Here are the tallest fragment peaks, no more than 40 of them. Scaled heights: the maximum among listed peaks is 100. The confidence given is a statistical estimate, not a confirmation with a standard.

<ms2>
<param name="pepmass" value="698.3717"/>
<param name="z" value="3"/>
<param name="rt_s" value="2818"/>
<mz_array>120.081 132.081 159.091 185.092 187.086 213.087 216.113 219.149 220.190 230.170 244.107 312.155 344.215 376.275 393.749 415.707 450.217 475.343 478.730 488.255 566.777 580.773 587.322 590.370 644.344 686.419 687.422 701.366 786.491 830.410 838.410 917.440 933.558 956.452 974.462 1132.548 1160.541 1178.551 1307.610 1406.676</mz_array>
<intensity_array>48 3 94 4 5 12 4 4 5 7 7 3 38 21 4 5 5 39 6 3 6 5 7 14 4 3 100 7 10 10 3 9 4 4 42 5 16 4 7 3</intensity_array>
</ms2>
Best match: (+229.16)-EEVNESGWFVPDVK(+229.16)
Probability: 99%
Close rivals: none
Monoisotopic mass: 2092.0883 Da | Precursor mass error: +2.4 ppm | Intensity explained: 90% | Bond coverage: 12 of 13 | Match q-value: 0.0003 | Protein match: Molybdopterin-dependent oxidoreductase (DQK91_09125, A0A6P1ZGC5) | Species: Oceanidesulfovibrio marinus | Measured neutral mass: 2092.093 Da | Specificity: one end was not made by the enzyme
Explained peaks: 687.422 y4+, 159.091 immonium W, 120.081 immonium F, 974.462 b7+, 475.343 y2+, 344.215 y4++, 376.275 y1+, 1160.541 b8+, 590.370 y3+, 213.087 internal PD, 830.410 b5+, 786.491 y5+, 917.440 b6+, 230.170 tag ion, 1307.610 b9+, 244.107 internal GW, 587.322 b3+, 701.366 b4+, 1132.548 a8+, 216.113 internal GW-CO, 185.092 internal PD-CO, 393.749 y5++, 956.452 b7-H2O+, 933.558 y6+, 488.255 b2+, 312.155 internal VPD, 1406.676 b10+

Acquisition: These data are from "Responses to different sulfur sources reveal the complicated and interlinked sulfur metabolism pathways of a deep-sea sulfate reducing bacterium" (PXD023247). organism=Oceanidesulfovibrio marinus. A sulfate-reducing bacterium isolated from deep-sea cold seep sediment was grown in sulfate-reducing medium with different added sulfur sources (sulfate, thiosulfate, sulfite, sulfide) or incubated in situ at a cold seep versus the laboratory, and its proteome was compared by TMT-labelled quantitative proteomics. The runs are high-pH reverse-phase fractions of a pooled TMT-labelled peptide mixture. Experimental condition: run type: fraction series; strain: CS1; material: cells. Peptides were generated by digestion with trypsin. Fragment spectra were generated by HCD and measured on Q Exactive Plus.